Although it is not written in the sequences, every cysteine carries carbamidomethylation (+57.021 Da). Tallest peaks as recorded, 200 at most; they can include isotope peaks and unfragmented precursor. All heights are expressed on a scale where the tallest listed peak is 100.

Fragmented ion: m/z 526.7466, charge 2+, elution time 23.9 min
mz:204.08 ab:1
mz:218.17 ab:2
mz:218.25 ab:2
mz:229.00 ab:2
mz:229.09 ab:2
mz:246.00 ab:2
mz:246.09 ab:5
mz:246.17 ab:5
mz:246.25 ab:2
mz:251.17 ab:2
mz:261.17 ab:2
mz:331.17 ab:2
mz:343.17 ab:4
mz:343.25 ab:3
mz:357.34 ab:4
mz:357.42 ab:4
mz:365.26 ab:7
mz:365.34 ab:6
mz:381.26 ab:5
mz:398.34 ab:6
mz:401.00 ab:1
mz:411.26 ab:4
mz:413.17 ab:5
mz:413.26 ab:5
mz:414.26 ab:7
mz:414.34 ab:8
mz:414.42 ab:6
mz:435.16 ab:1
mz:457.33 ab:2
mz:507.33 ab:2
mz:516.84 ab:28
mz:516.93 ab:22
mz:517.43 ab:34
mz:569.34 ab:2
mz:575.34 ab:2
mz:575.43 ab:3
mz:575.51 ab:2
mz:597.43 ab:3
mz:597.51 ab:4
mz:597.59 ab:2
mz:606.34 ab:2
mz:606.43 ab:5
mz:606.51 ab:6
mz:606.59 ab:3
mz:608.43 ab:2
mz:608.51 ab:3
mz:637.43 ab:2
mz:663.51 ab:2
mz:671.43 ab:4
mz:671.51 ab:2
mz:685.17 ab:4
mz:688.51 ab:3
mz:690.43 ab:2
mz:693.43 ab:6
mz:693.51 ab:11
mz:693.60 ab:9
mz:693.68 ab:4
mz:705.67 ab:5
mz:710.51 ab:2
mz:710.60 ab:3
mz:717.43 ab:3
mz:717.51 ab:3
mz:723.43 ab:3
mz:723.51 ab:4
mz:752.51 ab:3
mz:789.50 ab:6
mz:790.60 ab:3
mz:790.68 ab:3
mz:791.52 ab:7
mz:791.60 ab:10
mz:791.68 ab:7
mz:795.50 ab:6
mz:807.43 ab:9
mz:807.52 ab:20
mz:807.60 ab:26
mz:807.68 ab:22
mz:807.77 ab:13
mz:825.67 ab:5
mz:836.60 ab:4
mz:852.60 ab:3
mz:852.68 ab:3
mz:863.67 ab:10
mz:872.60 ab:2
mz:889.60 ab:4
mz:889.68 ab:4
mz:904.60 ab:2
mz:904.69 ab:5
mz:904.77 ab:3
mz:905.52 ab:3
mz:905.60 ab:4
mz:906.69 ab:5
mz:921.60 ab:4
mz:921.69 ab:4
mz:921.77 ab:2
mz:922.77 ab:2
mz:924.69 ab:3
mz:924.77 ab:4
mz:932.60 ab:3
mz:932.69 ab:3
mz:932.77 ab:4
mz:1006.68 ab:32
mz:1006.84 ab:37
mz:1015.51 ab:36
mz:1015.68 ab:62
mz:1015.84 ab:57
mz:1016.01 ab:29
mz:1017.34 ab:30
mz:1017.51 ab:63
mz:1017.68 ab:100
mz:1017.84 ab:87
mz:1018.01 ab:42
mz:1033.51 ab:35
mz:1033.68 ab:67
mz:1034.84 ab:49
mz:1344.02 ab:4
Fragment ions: 246.17 [b2], 343.25 [b3-NH3], 365.26 [y3], 517.43 [prec-H2O++], 575.43 [b5], 606.51 [y5], 671.43 [b6-NH3], 688.51 [b6], 693.51 [y6], 789.50 [y7-H2O], 807.60 [y7], 889.60 [b8-NH3], 904.69 [y8-NH3], 906.69 [b8], 921.69 [y8]
Likeliest peptide: MNNSQIM[+15.9949]AK (90%)
Modifications: oxidation on M7
Error: -0.4 ppm
Explained intensity: 10%
Bonds covered: 7 of 8
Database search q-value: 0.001
Protein: Small ribosomal subunit protein uS3 (rpsC, Q6MSN1)
Observed mass: 1051.479 Da
Residues whose order the peaks leave open: M7-A8

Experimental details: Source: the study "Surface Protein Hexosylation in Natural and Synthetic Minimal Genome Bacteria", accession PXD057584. The study covers Mycoplasmoides genitalium G37 and Mycoplasma mycoides subsp. capri str. GM12. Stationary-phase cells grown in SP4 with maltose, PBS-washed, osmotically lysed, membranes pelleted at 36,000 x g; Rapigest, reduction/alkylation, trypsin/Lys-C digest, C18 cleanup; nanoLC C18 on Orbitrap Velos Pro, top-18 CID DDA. Sample conditions: strain: JCVI-Syn3A; material: membrane-enriched cell fraction; genotype: synthetic minimal genome; medium: SP4 medium with 3 mg/mL maltose; time: stationary phase; extract: trypsin/Lys-C digest, C18 cleanup. Digestion: trypsin. The data come from LTQ Orbitrap Velos Pro. Expect fragment mass errors of up to 0.5 m/z.